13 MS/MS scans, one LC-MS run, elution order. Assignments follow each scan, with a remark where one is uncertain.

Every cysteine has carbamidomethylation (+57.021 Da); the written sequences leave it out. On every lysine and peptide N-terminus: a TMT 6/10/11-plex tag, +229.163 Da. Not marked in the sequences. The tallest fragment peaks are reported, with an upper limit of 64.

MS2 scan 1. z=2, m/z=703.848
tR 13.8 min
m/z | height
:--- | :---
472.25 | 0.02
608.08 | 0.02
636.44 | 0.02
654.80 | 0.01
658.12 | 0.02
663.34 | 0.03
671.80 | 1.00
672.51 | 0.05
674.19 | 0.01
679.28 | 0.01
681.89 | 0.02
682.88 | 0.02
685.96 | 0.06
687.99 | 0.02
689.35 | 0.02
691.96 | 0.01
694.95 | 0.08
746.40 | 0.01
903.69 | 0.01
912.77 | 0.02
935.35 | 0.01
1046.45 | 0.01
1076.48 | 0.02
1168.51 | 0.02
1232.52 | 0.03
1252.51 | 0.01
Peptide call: LENM[Oxidation]NAQADR
Estimated confidence: good, 90%
Matched intensity: 7% | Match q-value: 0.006 | Precursor neutral mass: 1405.681 Da
Peak identities: 694.95: prec-H2O++, 1232.52: b9

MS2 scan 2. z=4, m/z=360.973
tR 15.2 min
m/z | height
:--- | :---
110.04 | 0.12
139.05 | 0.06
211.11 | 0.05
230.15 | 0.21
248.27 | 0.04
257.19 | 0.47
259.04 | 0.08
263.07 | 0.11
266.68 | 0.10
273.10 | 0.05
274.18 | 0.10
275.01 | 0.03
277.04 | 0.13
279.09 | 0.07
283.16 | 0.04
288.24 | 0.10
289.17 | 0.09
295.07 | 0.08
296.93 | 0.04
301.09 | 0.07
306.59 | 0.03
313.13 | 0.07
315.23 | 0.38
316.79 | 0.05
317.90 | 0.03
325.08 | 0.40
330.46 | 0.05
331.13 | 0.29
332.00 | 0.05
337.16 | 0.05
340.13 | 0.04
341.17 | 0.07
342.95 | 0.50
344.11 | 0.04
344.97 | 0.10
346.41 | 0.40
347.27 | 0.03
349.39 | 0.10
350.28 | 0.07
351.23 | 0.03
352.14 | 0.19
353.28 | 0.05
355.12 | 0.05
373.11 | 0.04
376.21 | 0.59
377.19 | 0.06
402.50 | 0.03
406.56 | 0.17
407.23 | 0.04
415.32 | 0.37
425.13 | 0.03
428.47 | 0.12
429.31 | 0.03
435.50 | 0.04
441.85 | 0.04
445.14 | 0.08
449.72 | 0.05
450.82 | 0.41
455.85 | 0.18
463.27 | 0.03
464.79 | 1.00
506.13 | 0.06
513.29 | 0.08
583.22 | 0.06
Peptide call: RQDISVHK
Estimated confidence: firm, 99%
Matched intensity: 24% | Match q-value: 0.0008 | Precursor neutral mass: 1439.863 Da
Peak identities: 110.04: Imm-H, 257.19: y2++, 315.23: b3++, 376.21: y1, 377.19: y1 13C, 415.32: b5++, 513.29: y2

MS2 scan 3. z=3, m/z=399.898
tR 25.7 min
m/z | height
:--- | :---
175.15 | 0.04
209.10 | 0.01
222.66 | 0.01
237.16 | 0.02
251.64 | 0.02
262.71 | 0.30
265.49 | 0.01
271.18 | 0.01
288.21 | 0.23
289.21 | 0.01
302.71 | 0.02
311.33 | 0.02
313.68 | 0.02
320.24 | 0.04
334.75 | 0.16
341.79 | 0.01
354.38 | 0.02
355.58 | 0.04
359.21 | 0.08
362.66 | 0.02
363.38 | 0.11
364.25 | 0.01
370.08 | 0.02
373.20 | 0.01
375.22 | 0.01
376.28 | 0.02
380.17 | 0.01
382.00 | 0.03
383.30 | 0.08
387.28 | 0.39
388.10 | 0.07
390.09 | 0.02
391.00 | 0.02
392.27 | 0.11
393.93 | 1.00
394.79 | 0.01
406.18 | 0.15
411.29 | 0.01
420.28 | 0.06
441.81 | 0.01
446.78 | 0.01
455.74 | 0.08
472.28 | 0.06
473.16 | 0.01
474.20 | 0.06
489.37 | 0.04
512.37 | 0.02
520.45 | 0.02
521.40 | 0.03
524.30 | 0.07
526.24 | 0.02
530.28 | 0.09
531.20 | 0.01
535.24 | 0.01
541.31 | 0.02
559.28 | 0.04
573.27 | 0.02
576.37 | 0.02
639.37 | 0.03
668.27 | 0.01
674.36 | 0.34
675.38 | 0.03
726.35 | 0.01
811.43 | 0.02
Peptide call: EISDHVLR
Estimated confidence: firm, 99%
Matched intensity: 71% | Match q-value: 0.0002 | Precursor neutral mass: 1196.672 Da
Peak identities: 175.15: y1, 262.71: y4++, 288.21: y2, 320.24: y5++, 359.21: b1, 387.28: y3, 388.10: y3 13C, 393.93: prec-H2O+++, 406.18: b5++, 420.28: y7++, 455.74: b6++, 472.28: b2, 473.16: b2 13C, 512.37: b7++, 524.30: y4, 559.28: b3, 639.37: y5, 674.36: b4, 675.38: b4 13C, 811.43: b5

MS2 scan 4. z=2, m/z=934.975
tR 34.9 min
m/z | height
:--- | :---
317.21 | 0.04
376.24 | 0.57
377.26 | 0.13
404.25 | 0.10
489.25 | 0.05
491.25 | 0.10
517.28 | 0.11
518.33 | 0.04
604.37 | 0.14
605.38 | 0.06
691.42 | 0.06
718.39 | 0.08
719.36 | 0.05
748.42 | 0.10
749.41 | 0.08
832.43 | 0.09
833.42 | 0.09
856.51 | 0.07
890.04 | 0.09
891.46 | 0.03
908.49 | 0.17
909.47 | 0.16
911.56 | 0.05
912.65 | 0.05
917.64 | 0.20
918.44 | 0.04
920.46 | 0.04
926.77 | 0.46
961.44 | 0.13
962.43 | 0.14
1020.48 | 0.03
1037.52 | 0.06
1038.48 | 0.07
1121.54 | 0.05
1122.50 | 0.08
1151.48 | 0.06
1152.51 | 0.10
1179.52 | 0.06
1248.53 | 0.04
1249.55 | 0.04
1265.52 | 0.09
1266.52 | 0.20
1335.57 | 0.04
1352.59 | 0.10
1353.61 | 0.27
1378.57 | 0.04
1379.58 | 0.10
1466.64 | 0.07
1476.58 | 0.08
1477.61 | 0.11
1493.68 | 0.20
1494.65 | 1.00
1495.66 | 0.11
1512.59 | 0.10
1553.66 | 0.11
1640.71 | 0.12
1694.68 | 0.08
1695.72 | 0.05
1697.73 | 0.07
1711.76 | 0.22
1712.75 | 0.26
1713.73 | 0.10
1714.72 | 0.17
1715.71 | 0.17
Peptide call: SSLSNNECGSLDK
Estimated confidence: firm, 99%
Matched intensity: 38% | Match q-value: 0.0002 | Precursor neutral mass: 1867.935 Da
Peak identities: 317.21: b1, 376.24: y1 or a2, 404.25: b2, 489.25: a3, 491.25: y2, 517.28: b3, 518.33: b3 13C, 604.37: b4 or y3, 691.42: y4, 718.39: b5, 748.42: y5, 832.43: b6, 891.46: y6-NH3, 908.49: y6, 926.77: prec-NH3++, 961.44: b7, 1020.48: y7-NH3, 1037.52: y7, 1121.54: b8, 1151.48: y8, 1265.52: b10 or y9, 1335.57: y10-NH3, 1352.59: y10, 1378.57: b11, 1476.58: b12-NH3, 1493.68: b12

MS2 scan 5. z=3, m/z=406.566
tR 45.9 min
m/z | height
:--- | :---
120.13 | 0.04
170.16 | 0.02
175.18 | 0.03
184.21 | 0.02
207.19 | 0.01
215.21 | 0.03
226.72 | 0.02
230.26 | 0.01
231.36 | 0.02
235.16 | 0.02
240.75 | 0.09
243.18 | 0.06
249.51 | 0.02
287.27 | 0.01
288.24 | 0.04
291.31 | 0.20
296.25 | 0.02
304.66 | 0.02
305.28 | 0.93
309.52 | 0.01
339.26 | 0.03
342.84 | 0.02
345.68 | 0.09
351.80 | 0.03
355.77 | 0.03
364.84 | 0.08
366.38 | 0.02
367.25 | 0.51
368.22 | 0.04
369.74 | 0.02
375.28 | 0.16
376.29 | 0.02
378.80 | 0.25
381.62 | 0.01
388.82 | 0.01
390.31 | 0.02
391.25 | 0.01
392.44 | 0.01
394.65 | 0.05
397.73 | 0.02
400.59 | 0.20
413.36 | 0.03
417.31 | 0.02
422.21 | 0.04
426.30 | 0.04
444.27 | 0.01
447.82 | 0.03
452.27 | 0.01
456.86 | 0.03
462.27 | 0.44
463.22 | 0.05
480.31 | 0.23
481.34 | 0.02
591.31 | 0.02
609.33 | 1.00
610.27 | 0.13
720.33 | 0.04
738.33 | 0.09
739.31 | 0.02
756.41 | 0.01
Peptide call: HLEFSSLR
Estimated confidence: firm, 99%
Matched intensity: 78% | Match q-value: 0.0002 | Precursor neutral mass: 1216.676 Da
Peak identities: 120.13: Imm-F, 175.18: y1, 240.75: b2++, 288.24: y2, 305.28: y5++ or b3++, 339.26: a1, 367.25: b1, 368.22: b1 13C, 375.28: y3, 376.29: y3 13C, 378.80: b4++, 400.59: prec-H2O+++, 422.21: b5++, 426.30: y7++, 462.27: y4, 463.22: y4 13C, 480.31: b2, 481.34: b2 13C, 609.33: y5 or b3, 720.33: y6-H2O, 738.33: y6, 739.31: y6 13C, 756.41: b4

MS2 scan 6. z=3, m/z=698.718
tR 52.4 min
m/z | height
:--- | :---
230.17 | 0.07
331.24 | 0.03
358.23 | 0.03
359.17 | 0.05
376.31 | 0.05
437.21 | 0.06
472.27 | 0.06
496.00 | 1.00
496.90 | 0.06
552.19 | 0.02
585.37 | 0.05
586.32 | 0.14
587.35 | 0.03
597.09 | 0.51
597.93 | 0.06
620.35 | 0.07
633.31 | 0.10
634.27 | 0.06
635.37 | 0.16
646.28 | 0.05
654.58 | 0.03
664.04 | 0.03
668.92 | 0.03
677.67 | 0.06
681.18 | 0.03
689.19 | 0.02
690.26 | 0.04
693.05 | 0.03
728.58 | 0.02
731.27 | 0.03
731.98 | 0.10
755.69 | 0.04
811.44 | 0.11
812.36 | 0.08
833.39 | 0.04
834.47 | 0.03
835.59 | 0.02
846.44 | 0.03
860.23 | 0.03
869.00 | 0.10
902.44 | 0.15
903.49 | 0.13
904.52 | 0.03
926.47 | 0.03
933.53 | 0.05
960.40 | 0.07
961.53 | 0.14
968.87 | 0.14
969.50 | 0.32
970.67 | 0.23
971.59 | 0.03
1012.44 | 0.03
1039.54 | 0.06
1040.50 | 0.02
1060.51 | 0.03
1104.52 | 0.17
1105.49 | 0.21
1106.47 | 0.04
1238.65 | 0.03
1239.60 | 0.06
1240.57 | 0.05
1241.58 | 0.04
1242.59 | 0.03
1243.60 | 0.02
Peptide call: ELLDSDSDKPCK
Estimated confidence: firm, 99%
Matched intensity: 25% | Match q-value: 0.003 | Precursor neutral mass: 2093.132 Da
Peak identities: 331.24: a1, 358.23: y1-H2O, 376.31: y1, 472.27: b2, 585.37: b3, 597.09: y6++, 633.31: y3, 654.58: y7++, 902.44: b6, 1104.52: b8, 1105.49: y5, 1106.47: y5 13C

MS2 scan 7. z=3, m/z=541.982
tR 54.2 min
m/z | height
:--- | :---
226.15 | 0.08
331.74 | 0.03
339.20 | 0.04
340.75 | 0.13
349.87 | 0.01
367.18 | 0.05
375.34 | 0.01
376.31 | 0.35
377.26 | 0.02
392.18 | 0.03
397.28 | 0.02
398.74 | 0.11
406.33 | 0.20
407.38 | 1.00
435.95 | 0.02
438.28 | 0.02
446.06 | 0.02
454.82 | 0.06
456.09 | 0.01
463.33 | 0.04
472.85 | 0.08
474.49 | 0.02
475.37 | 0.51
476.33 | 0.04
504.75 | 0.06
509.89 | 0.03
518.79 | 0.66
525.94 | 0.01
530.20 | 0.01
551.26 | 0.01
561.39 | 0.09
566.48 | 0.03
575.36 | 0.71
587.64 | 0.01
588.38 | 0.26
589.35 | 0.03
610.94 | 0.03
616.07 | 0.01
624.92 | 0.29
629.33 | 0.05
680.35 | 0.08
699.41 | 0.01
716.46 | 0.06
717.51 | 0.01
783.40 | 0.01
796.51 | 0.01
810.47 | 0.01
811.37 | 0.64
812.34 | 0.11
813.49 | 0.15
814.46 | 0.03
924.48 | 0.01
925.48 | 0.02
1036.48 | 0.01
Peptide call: HPSEMPQLVK
Estimated confidence: firm, 99%
Matched intensity: 90% | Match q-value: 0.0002 | Precursor neutral mass: 1622.924 Da
Peak identities: 339.20: a1, 340.75: b4++, 367.18: b1, 376.31: y1, 377.26: y1 13C, 397.28: b5-H2O++, 398.74: y5-NH3++ or y5-H2O++, 406.33: b5++, 407.38: y5++, 454.82: b6++, 472.85: y6++, 475.37: y2, 476.33: y2 13C, 509.89: b7-H2O++, 518.79: b7++, 575.36: b8++, 588.38: y3, 589.35: y3 13C, 624.92: b9++, 629.33: y9++, 680.35: b4, 716.46: y4, 717.51: y4 13C, 811.37: b5, 812.34: b5 13C, 813.49: y5, 814.46: y5 13C, 1036.48: b7

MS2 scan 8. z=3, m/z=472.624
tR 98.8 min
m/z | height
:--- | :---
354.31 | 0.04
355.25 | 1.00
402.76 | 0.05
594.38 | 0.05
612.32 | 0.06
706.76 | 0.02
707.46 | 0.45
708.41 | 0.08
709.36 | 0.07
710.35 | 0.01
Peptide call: IPPGIPPGVPSR
Estimated confidence: good, 90%
Matched intensity: 92% | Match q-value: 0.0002 | Precursor neutral mass: 1414.850 Da
Peak identities: 354.31: b5++, 355.25: y7++, 594.38: b4, 612.32: y6, 707.46: b5, 708.41: b5 13C

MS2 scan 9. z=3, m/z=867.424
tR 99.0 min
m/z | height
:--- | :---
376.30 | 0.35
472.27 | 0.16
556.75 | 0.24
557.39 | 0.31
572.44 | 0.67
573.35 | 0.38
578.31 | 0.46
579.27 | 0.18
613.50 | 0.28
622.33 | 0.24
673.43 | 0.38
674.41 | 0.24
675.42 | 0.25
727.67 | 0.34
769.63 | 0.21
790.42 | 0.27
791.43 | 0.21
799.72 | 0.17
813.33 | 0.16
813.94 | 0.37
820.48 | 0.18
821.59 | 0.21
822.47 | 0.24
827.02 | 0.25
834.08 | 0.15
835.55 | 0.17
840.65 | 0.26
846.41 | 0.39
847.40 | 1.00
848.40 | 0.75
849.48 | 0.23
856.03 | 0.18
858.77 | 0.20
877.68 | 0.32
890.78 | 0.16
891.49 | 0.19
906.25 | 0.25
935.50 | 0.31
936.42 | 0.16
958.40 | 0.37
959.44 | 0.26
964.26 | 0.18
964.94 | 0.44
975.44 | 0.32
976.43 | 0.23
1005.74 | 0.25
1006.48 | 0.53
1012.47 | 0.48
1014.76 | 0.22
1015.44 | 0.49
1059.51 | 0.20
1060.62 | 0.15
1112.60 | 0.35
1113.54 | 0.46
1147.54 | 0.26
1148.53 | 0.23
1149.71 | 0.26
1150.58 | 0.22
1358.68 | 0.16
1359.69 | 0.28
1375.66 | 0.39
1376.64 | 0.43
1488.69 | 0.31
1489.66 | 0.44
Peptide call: SAFSPESPDLDLHQGPDFQGAR
Estimated confidence: firm, 99%
Matched intensity: 37% | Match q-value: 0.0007 | Precursor neutral mass: 2599.250 Da
Peak identities: 556.75: y10++, 578.31: y5, 579.27: y5 13C, 613.50: y11++, 622.33: b4, 727.67: y13++, 790.42: y7, 813.33: b13++, 820.48: a6, 847.40: y8, 877.68: b14++, 906.25: b15++, 935.50: b7, 936.42: b7 13C, 975.44: y9, 976.43: y9 13C, 1012.47: b17++, 1112.60: y10, 1147.54: b9, 1148.53: b9 13C, 1149.71: b19++, 1375.66: b11, 1488.69: b12

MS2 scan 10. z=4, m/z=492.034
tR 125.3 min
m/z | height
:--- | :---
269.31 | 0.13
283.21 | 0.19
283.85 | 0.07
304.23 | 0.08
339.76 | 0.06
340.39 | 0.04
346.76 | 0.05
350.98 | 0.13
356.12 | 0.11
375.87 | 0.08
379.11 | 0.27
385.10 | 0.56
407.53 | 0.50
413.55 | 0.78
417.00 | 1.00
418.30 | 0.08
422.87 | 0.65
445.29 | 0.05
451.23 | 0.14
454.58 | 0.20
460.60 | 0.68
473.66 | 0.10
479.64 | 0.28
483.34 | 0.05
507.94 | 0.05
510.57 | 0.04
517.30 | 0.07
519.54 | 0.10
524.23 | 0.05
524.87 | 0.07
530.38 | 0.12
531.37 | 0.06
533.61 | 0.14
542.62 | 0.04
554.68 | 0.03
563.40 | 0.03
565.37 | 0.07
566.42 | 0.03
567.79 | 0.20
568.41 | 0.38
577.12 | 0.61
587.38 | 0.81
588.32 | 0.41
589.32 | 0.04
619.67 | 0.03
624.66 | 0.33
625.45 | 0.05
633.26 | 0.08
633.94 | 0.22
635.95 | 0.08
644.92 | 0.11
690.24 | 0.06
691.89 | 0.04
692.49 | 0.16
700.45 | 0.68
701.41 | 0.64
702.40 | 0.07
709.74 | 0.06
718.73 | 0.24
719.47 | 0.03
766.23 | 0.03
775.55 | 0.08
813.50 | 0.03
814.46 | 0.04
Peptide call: TPHLYSHSILGLLER
Estimated confidence: firm, 99%
Matched intensity: 54% | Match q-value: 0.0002 | Precursor neutral mass: 1964.107 Da
Peak identities: 283.21: b3++, 304.23: y2, 350.98: y6++, 356.12: b7+++, 385.10: b8+++, 407.53: y7++, 422.87: b9+++, 451.23: y8++, 460.60: b10+++, 479.64: b11+++, 519.54: y9++, 530.38: y4, 533.61: b7++, 565.37: b3, 566.42: b3 13C, 567.79: b8-H2O++, 577.12: b8++, 587.38: y5, 588.32: y5 13C, 633.26: b9++, 700.45: y6, 718.73: b11++, 813.50: y7

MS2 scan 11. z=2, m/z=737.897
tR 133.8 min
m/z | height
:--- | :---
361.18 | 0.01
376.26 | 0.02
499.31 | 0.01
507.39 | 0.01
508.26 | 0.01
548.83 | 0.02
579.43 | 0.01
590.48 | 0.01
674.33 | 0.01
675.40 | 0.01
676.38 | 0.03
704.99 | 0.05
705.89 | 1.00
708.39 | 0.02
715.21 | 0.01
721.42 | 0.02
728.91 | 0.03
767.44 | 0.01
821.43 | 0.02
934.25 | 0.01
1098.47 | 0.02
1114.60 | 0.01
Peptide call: MFAEIM[Oxidation]MK
Estimated confidence: fair, 80%
Other contenders: MFAEIMM[Oxidation]K - speculative, 5%
Localization is not certain.
Precursor neutral mass: 1473.779 Da
Peak identities under the best match: 376.26: y1, 708.39: b4, 728.91: prec-H2O++, 821.43: b5

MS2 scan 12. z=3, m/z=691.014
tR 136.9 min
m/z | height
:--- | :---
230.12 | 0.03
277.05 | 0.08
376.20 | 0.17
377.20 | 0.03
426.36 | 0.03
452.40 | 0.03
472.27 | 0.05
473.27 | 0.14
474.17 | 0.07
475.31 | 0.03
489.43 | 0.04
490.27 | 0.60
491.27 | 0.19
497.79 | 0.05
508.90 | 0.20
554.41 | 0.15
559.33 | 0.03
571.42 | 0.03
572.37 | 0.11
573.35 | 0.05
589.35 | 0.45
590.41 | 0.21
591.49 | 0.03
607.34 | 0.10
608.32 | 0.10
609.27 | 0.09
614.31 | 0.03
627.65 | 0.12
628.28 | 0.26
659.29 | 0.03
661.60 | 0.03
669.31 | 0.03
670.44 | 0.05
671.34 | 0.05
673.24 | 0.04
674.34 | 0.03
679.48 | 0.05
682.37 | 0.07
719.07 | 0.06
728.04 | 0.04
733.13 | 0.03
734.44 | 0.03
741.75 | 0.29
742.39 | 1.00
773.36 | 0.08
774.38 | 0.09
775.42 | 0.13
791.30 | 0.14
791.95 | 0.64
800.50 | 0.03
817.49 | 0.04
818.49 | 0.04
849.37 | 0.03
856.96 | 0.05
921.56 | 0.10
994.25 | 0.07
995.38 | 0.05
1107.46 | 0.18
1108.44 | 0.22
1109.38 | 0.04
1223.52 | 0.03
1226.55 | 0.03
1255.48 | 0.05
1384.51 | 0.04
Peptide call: EEACDCLFEVVNK
Estimated confidence: firm, 99%
Matched intensity: 45% | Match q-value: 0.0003 | Precursor neutral mass: 2070.020 Da
Peak identities: 376.20: y1, 377.20: y1 13C, 472.27: y2-H2O, 473.27: y2-NH3, 490.27: y2, 491.27: y2 13C, 497.79: b6++, 554.41: b7++, 559.33: b3, 571.42: y3-H2O, 572.37: y3-NH3, 573.35: y3-NH3 13C, 589.35: y3, 590.41: y3 13C, 627.65: b8++, 670.44: y4-H2O, 671.34: y4-NH3, 741.75: b10++, 791.30: b11++, 800.50: y5-NH3, 817.49: y5, 856.96: y12++, 994.25: b6, 995.38: b6 13C, 1107.46: b7

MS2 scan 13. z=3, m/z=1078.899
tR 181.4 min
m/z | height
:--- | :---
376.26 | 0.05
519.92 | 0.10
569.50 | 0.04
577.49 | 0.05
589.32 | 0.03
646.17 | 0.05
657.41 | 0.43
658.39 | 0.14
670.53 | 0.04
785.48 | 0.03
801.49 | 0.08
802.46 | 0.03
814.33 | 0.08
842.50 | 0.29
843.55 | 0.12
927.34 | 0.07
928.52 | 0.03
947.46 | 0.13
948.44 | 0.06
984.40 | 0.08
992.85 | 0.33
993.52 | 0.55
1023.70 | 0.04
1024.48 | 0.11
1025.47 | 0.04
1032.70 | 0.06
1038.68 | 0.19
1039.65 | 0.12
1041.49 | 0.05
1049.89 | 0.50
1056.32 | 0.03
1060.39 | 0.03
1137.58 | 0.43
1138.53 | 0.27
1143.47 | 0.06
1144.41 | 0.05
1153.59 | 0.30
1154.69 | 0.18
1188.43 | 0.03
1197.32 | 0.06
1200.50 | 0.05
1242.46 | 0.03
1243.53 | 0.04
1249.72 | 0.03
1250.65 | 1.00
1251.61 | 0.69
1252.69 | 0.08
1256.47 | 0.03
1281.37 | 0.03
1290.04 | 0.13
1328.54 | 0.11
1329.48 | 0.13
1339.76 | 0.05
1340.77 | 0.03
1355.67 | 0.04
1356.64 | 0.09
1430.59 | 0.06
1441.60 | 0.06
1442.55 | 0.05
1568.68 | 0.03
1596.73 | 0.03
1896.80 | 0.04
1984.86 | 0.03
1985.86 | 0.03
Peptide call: TEFTQGMILPTM[Oxidation]NGESVDPVGQPALK
Estimated confidence: good, 90%
Matched intensity: 75% | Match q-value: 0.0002 | Precursor neutral mass: 3233.675 Da
Peak identities: 376.26: y1, 519.92: y8++, 577.49: y9++, 589.32: b3-H2O, 657.41: y4, 658.39: y4 13C, 670.53: y11++, 785.48: y5, 842.50: y6, 843.55: y6 13C, 984.40: y17-NH3++ or y17-H2O++, 992.85: y17++, 1024.48: b7, 1025.47: b7 13C, 1032.70: b17-H2O++, 1038.68: y8, 1039.65: y8 13C, 1041.49: b17++, 1049.89: y18++, 1137.58: b8, 1138.53: b8 13C, 1153.59: y9, 1154.69: y9 13C, 1197.32: b20++, 1250.65: b9, 1251.61: b9 13C, 1252.69: y10, 1290.04: b22++, 1329.48: b23-H2O++ or b23-NH3++, 1339.76: y11, 1340.77: y11 13C, 1984.86: y17, 1985.86: y17 13C

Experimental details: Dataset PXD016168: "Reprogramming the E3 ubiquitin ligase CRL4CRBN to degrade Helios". The specimen is from Homo sapiens. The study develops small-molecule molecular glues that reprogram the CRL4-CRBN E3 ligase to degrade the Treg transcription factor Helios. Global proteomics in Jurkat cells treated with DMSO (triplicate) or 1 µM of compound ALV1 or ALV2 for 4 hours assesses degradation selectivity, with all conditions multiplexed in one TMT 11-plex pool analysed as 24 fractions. Conditions of this sample: run type: fraction series; strain: Jurkat; material: cells; health: T-cell acute lymphoblastic leukemia cell line; time: 4 hours; tmt channels: vehicle (DMSO) x3, ALV1 1 µM, ALV2 1 µM; fraction: 5. Protease for the digest: trypsin. Which instrument and fragmentation? Orbitrap Fusion Lumos and CID. Fragment masses are of low resolution, good to about 0.5 m/z.